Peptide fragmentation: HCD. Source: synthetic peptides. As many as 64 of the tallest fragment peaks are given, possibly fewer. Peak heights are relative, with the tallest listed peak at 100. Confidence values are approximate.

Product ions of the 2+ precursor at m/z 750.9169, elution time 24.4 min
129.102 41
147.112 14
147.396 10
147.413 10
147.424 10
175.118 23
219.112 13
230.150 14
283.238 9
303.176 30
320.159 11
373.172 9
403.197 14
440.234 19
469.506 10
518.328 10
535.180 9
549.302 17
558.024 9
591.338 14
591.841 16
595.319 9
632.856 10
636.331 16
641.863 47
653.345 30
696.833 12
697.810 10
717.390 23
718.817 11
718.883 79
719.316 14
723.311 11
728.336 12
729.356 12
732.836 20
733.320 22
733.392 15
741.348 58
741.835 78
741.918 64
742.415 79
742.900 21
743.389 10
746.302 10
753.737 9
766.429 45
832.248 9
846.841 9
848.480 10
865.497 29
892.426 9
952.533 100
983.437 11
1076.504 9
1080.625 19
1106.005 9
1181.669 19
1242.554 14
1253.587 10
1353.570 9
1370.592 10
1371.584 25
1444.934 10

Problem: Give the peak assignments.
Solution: 175.118 is y1; 303.176 is y2; 440.234 is y3; 653.345 is y5; 766.429 is y6; 865.497 is y7; 952.533 is y8; 1080.625 is y9; 1181.669 is y10; 591.338 is y10^2; 641.863 is y11^2; 219.112 is b2; 320.159 is b3; 549.302 is b5; 636.331 is b6; 848.480 is b8; 632.856 is y11-18^2; 403.197 is b4-18; 717.390 is b7-18; 230.150 is internal TK; 591.841 is y10^2 13C

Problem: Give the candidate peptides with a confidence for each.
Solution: AFTTKSVLNVHQR
Match confidence: 0.99

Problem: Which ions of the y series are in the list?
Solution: y1, y2, y3, y5, y6, y7, y8, y9, y10 and y11.

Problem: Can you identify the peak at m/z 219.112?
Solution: The ion b2 gives the peak at m/z 219.112; it corresponds to the first 2 residues (AF), charge 1+.